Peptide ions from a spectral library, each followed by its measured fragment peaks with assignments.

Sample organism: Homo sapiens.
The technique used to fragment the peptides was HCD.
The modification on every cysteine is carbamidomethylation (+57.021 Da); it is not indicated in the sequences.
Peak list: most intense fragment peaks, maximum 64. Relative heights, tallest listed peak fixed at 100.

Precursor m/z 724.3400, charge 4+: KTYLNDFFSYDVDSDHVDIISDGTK
110.072	6	immonium H
120.081	100	immonium F
129.103	16	y1-H2O
133.086	9	?
134.994	4	?
136.076	39	immonium Y
147.113	10	y1
157.134	10	?
159.092	5	?
175.120	5	?
187.108	11	?
223.108	20	SY-CO internal
235.108	10	FS internal
237.062	25	?
239.060	3	?
251.102	5	SY internal
279.099	4	YD internal
305.184	20	y3
313.026	10	?
366.130	13	SYD internal
373.208	10	?
506.228	4	YLND internal
506.297	8	b4
507.242	22	y5
509.994	4	?
520.283	6	?
542.788	12	y10(2+)
571.323	25	?
572.317	8	?
620.331	17	b5
643.818	11	y12(2+)
644.315	11	y12(2+)+i
692.827	4	y13-NH3(2+)
701.329	30	y13(2+)
718.355	4	b6-NH3
733.412	4	y7
735.373	40	b6
736.363	17	?
750.862	36	y14(2+)
799.369	3	y15-H2O(2+)
799.887	5	?
808.376	38	y15(2+)
848.433	22	y8
854.443	4	a7
864.415	4	b7-H2O
865.414	10	b7-NH3
870.475	4	?
882.441	36	b7
889.913	24	y16(2+)
890.415	29	y16(2+)+i
924.412	10	y17-H2O(2+)
933.424	47	y17(2+)
947.505	11	y9
1000.525	5	?
1002.508	4	?
1006.955	16	y18(2+)
1029.505	15	b8
1031.512	4	?
1084.576	5	y10
1098.542	13	b9-H2O
1116.527	5	b9
1261.695	5	?
1401.679	10	?
1561.677	3	?
How sure: 99%

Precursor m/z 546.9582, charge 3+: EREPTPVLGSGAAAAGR
102.056	5	a1
104.053	6	?
112.051	14	?
115.087	7	AA-CO internal
116.071	3	?
129.103	3	?
136.062	28	?
143.082	5	AA internal
145.061	7	GS internal
152.057	11	?
157.134	14	?
169.134	20	PV-CO internal
171.113	6	LG internal
175.119	6	y1
184.072	5	?
185.129	12	?
197.129	13	PV internal
232.141	6	y2
240.134	4	LGS-H2O internal
256.166	5	?
258.145	3	LGS internal
303.178	11	y3
321.670	5	y8-H2O(2+)
324.660	3	?
333.664	21	?
341.680	5	?
346.672	14	b6-H2O(2+)
350.181	6	y9-H2O(2+)
355.678	17	b6(2+)
374.215	30	y4
391.215	6	?
396.207	5	b7-H2O(2+)
397.184	3	b3-H2O
405.212	12	b7(2+)
406.723	5	y10-H2O(2+)
415.194	5	b3
445.252	42	y5
461.754	6	b8(2+)
490.263	8	b9(2+)
516.290	23	y6
562.292	5	b11(2+)
563.917	3	?
565.912	40	?
569.268	9	?
573.311	43	y7
575.809	6	?
585.300	5	a5
595.284	23	b5-H2O
613.295	40	b5
624.796	3	?
660.343	39	y8
699.354	17	y9-H2O
717.365	100	y9
767.358	10	?
781.422	20	a7
791.406	5	b7-H2O
809.416	91	b7
812.438	13	y10-H2O
830.449	34	y10
838.394	9	?
909.431	17	?
922.498	17	b8
979.523	9	b9
1386.889	5	?
How sure: 99%

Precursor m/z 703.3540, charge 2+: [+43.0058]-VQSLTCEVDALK
101.071	55	immonium Q
102.055	20	immonium E
104.053	7	?
115.087	27	a1
117.103	7	?
120.081	17	?
129.102	24	y1-H2O
130.086	19	y1-NH3
143.081	33	b1
147.113	42	y1
173.128	27	?
183.113	8	?
187.144	15	?
188.070	12	?
198.087	18	?
199.071	7	?
201.123	100	?
215.139	12	?
216.097	8	?
217.082	7	?
225.195	11	?
228.134	24	?
229.118	94	?
242.150	7	?
260.197	24	y2
271.140	31	b2
297.156	15	?
298.139	27	?
312.155	10	?
315.167	8	?
316.150	33	?
329.182	9	QSL internal
331.234	18	y3
340.161	66	b3-H2O
358.169	23	b3
407.266	19	?
411.224	8	?
413.204	8	?
446.264	21	y4
453.244	16	b4-H2O
478.302	22	?
480.263	8	?
545.331	14	y5
591.392	12	?
614.305	8	?
623.312	23	y11-H2O(2+)
674.376	12	y6
720.431	14	?
834.399	28	y7
849.471	34	?
935.451	76	y8
959.515	8	?
960.506	17	?
961.493	7	?
977.532	32	?
1048.533	18	y9
1090.623	12	?
1091.607	7	?
1117.551	11	y10-H2O
1135.568	49	y10
1137.557	10	?
1153.488	9	?
1177.647	48	?
1306.667	8	?
How sure: 99%

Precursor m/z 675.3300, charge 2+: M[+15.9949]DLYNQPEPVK
129.103	53	y1-H2O
130.086	20	y1-NH3
132.077	14	?
136.076	50	immonium Y
147.113	33	y1
169.134	14	PV-CO internal
173.129	6	?
196.109	34	?
197.093	38	?
197.129	8	PV internal
199.071	15	b2-CH4SO
199.109	6	PE-CO internal
201.124	27	DL-CO internal
207.113	6	?
209.093	6	PE-H2O internal
214.119	56	?
217.065	13	?
226.083	23	?
227.103	17	PE internal
229.120	8	DL internal
240.135	32	?
243.109	23	NQ internal
244.093	17	?
246.182	6	y2
263.070	98	b2
272.125	6	?
278.114	14	YN internal
284.125	6	?
288.203	19	?
289.150	6	?
293.124	32	?
294.110	8	?
311.135	19	?
312.155	21	b3-CH4SO
328.162	16	?
341.220	16	?
343.235	91	y3
355.163	22	QPE internal
373.173	8	?
376.154	100	b3
400.184	19	?
406.173	6	YNQ internal
423.222	6	PEPV internal
429.178	7	?
440.253	7	?
454.265	7	y4-H2O
468.246	16	?
486.257	15	?
539.217	7	b4
551.285	7	?
569.333	94	y5
679.375	7	y6-H2O
680.359	30	y6-NH3
730.307	18	?
748.320	18	?
781.312	7	b6
811.432	51	y7
843.397	17	?
861.399	16	?
974.494	92	y8
1006.452	16	?
1024.461	14	?
1087.583	22	y9
1202.615	7	y10
How sure: 90%